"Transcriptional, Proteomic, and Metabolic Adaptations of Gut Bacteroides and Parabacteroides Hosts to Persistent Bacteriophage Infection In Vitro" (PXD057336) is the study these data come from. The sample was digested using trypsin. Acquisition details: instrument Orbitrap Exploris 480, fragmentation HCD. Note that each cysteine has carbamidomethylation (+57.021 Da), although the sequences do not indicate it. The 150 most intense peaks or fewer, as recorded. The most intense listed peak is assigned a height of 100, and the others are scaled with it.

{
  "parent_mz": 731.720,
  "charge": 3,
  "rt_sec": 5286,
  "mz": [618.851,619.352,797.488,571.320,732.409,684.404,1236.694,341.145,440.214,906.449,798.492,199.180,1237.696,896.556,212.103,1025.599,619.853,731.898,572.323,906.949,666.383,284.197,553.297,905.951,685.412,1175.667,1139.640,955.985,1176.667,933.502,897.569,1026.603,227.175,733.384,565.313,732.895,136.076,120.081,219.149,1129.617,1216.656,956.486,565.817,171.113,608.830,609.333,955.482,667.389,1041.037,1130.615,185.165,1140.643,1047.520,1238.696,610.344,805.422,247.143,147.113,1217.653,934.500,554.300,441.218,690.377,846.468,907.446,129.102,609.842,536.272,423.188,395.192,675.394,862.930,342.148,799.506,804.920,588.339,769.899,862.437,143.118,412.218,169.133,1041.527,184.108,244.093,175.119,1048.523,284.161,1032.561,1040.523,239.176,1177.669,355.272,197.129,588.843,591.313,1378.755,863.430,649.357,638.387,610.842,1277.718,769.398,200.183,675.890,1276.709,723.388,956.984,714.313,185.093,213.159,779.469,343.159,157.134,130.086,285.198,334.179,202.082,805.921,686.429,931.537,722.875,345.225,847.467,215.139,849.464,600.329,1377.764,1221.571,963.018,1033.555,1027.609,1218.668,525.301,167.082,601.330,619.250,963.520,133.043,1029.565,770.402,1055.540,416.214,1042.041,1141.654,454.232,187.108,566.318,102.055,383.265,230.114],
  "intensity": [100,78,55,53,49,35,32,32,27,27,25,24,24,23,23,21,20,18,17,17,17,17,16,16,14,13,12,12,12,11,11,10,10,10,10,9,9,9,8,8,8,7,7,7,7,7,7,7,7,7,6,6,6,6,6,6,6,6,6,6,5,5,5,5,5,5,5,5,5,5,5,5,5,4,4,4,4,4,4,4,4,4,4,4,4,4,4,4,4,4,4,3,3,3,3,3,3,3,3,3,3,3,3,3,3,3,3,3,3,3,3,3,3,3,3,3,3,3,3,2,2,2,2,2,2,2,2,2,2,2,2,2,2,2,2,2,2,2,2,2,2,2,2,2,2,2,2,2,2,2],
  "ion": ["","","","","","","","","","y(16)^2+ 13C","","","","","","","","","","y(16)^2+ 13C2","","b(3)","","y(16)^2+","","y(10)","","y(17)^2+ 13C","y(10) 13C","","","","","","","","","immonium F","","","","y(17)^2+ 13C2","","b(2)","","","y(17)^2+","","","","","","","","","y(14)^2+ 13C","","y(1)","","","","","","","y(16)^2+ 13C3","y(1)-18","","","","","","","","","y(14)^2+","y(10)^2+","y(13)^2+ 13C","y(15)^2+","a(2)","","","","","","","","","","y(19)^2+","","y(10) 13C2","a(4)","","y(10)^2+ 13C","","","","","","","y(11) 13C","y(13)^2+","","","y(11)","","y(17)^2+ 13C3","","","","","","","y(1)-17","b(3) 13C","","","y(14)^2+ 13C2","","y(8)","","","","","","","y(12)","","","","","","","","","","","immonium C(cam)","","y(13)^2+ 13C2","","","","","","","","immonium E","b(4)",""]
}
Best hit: LGLVSDACTTPFSVEKELVK
Confidence in the match: 90%
Modified residues: only the fixed ones
Formula: C97H161N23O32S
Calculated monoisotopic mass: 2192.1399 Da
Backbone bonds with an ion: 12 of 19
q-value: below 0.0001
Protein: Endonuclease III (nth, A0A6N2TC59)
Position in protein: 149-168
Measured neutral mass: 2192.138 Da
Residues the ladder does not order: P11-F12, S13-V19
Probably mixed in: IIPNEVLLPEVAR (2+, m/z 731.93): y(1) 175.12, b(2) 227.18, y(3) 345.23, y(5) 571.32, b(6) 666.38, y(6) 684.40, b(7) 779.47, y(7) 797.49, y(8) 896.56, y(9) 1025.60, y(10) 1139.64, y(11) 1236.69